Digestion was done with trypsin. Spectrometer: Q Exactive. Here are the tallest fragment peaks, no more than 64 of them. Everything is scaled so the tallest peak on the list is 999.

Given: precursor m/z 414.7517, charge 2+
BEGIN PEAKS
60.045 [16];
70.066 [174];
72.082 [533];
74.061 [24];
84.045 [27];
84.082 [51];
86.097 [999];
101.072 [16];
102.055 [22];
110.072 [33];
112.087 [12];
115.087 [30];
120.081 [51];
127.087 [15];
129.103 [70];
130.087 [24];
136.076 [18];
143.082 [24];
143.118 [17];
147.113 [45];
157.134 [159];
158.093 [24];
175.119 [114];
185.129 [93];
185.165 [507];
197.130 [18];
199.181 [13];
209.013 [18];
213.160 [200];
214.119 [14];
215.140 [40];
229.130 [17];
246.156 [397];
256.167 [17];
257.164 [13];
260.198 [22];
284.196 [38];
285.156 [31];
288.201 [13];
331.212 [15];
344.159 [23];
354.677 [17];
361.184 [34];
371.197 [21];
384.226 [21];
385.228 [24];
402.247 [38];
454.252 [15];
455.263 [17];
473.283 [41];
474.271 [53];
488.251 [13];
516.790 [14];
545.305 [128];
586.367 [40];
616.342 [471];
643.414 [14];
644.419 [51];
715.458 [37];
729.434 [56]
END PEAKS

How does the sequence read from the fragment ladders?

Precursor m/z 414.7517, charge 2+, neutral mass 827.489 Da.

We read the y series from the C-terminus, starting from water plus a proton (19.018):
y1 175.119: +156.101 = R
y2 246.156: +71.037 = A
y3 361.184: +115.028 = D
y4 474.271: +113.087 = L/I
y5 545.305: +71.034 = A
y6 616.342: +71.037 = A
Gap from the last y ion to MH+: 212.15 = a gap that fits L/I + V (order open)

Starting from a proton (1.007), the b series reads from the N-terminus:
b2 213.160: +212.153 = a gap that fits L/I + V (order open)
b3 284.196: +71.036 = A

These singly charged ions give only part of the sequence: {212.153}AALDAR. Read L as L or I.

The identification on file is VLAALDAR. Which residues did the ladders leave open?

212.153 Da is VL, whose residues add up to 212.152.
Whole peptide: calculated 827.487 Da, measured 827.489.

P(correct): 99%
Annotation: 72.08 -> immonium V | 86.10 -> immonium L/I | 112.09 -> immonium R-NH3 | 115.09 -> internal AA-CO | 143.08 -> internal AA | 157.13 -> internal LA-CO | 158.09 -> y1-NH3 | 175.12 -> y1 | 185.13 -> internal LA | 185.17 -> a2 | 213.16 -> b2 | 229.13 -> y2-NH3 | 246.16 -> y2 | 256.17 -> internal LAA | 284.20 -> b3 | 344.16 -> y3-NH3 | 361.18 -> y3 | 474.27 -> y4 | 545.31 -> y5 | 616.34 -> y6